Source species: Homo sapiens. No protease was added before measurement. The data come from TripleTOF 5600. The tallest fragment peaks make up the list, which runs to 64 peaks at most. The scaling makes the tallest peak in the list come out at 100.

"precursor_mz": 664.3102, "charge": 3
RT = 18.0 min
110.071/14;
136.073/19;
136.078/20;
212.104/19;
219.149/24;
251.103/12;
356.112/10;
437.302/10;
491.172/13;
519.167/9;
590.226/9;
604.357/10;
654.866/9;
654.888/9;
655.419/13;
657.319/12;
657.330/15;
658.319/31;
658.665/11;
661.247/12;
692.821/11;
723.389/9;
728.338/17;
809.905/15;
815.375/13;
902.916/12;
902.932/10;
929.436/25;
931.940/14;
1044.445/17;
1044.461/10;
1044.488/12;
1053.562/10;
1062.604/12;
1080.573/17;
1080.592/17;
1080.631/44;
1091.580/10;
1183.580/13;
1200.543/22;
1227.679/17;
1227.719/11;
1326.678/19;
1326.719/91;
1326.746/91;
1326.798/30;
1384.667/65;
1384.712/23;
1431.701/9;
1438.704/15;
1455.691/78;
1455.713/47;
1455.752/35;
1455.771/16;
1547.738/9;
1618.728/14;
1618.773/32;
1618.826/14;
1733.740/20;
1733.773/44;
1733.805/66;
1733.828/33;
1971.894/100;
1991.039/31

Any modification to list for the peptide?
No modifications to list.

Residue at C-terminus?
Glycine [G].

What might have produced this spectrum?
QEDYAAIRDNYFRSGEG (prob. 99%)

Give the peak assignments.
- y13, 1455.691
- y12, 1384.667
- y15, 1733.773
- y14, 1618.773
- parent-H2O^3, 658.319
- y8, 929.436
- y10, 1200.543
- imm Y, 136.078
- y13^2, 728.338
- y9, 1044.445
- y14^2, 809.905
- y13-NH3, 1438.704
- y16^2, 931.940
- y7, 815.375
- b6-NH3, 661.247
- y11^2, 657.319
- y12^2, 692.821
- b9-H2O, 1044.461
- b3-NH3, 356.112
- b5-NH3, 590.226
- b4-NH3, 519.167